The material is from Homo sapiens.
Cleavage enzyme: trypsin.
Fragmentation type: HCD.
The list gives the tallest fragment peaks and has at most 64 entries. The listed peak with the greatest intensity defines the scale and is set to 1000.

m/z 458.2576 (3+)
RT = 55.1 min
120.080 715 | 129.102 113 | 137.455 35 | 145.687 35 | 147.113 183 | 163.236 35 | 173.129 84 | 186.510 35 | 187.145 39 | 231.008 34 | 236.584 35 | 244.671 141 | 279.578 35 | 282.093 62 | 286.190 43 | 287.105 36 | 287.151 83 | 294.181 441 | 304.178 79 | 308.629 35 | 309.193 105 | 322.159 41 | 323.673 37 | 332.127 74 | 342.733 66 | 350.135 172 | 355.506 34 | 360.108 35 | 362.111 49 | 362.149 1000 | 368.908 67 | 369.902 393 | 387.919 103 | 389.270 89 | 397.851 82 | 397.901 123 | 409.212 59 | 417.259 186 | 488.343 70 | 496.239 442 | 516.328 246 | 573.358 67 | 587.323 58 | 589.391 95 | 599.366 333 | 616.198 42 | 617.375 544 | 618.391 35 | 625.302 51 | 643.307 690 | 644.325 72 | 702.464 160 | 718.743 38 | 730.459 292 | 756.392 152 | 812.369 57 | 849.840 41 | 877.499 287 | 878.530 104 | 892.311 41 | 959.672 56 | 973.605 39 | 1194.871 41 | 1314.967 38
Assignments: 147.113 (y1) | 294.181 (y2) | 409.212 (y3) | 496.239 (y4) | 643.307 (y5) | 322.159 (y5 2+) | 756.392 (y6) | 304.178 (b2) | 417.259 (b3) | 516.328 (b4) | 617.375 (b5) | 309.193 (b5 2+) | 730.459 (b6) | 129.102 (y1-H2O) | 625.302 (y5-H2O) | 287.151 (b2-NH3) | 599.366 (b5-H2O) | 389.270 (a3) | 702.464 (a6) | 350.135 (internal-FSD) | 120.080 (F immonium)
Proposed sequence: FRIVTLFSDFK [firm]
Elemental formula: C67H101N15O16
Theoretical neutral mass: 1371.7551 Da
Bonds covered: 9 of 10
Protein: CD109 antigen (CD109, Q6YHK3)